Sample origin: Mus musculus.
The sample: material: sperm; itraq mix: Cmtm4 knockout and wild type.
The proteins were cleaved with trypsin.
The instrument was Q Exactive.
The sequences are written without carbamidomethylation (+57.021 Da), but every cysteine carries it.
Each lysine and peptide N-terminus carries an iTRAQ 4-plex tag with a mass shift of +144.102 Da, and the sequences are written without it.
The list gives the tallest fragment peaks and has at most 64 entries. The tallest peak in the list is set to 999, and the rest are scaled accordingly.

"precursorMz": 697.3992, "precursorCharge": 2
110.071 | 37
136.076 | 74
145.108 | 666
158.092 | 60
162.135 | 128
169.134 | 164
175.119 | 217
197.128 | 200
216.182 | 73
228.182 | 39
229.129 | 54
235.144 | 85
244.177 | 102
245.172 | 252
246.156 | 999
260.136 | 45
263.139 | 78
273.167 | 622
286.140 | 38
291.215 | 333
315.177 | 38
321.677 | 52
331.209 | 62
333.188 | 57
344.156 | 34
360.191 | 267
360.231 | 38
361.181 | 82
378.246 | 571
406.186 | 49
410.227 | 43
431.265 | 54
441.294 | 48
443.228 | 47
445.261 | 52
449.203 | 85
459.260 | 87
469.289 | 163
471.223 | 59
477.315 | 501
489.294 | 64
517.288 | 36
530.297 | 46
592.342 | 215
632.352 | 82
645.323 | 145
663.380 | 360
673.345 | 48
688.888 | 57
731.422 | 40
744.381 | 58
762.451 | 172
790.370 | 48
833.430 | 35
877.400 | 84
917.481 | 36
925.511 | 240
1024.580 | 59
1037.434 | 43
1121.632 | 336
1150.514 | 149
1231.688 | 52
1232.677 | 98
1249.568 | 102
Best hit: QPVYVADVSK
Conf.: 0.99
Explained intensity: 65%
From protein: NADH dehydrogenase [ubiquinone] 1 alpha subcomplex subunit 9, mitochondrial (Ndufa9, Q9DC69)
Neutral mass: 1392.784 Da
Residues whose order the peaks leave open: none
Peak labels: y1 = 291.22; y2 = 378.25; y3 = 477.32; y4 = 592.34; y5 = 663.38; y6 = 762.45; y7 = 925.51; y8 = 1024.58; y9 = 1121.63; b1 = 273.17; b3 = 469.29; b4 = 632.35; b5 = 731.42; b7 = 917.48; a1 = 245.17; a3 = 441.29; precursor-NH3^2 = 688.89; internal PV-CO = 169.13; internal PV = 197.13; internal VY-CO = 235.14; internal VY = 263.14; internal VAD = 286.14; internal PVY = 360.19; internal YVAD = 449.20; internal PVYV = 459.26; internal PVYVA = 530.30; internal PVYVAD = 645.32; imm(Y) = 136.08; intact tag = 145.11